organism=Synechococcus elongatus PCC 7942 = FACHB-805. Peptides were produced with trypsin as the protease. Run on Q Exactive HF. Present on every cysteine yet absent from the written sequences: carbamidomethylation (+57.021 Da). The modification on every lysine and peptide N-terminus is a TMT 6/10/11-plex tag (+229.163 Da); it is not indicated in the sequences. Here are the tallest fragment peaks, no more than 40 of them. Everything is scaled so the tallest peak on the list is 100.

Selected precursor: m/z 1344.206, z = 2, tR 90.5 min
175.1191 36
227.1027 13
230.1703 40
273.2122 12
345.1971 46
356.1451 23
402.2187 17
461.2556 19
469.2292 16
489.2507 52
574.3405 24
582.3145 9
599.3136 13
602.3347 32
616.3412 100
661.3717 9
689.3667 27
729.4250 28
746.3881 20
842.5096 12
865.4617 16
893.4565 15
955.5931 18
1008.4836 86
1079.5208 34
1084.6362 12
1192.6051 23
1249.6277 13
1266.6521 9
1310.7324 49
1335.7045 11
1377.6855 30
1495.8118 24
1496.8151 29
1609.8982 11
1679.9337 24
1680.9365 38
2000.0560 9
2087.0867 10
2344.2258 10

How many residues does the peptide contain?
Residue count: 24.

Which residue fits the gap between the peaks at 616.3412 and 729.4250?
The residue matching the gap of 113.0838 is leucine or isoleucine (L/I), residue mass 113.0841.

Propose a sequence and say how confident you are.
DGSLSGFDALGQPEELIIPSSVAR
How sure: 99%

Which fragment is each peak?
y1 175.1191; PE internal 227.1027; cleaved tag 230.1703; b1 345.1971; PEE internal 356.1451; b2 402.2187; a3 461.2556; PEEL internal 469.2292; b3 489.2507; a4 574.3405; PEELI internal 582.3145; y6-NH3 599.3136; b4 602.3347; y6 616.3412; a5 661.3717; b5 689.3667; y7 729.4250; b6 746.3881; y8 842.5096; a7 865.4617; b7 893.4565; y9 955.5931; b8 1008.4836; b9 1079.5208; y10 1084.6362; b10 1192.6051; b11 1249.6277; y12 1310.7324; precursor-NH3^2+ 1335.7045; b12 1377.6855; y14 1495.8118; y14 iso1 1496.8151; y16 1679.9337; y16 iso1 1680.9365

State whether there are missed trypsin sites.
No.

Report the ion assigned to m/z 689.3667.
m/z 689.3667, ion b5, the first 5 residues (DGSLS), charge 1+.

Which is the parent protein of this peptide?
Cell division protein FtsZ (ftsZ, O85785), residues 16 to 39.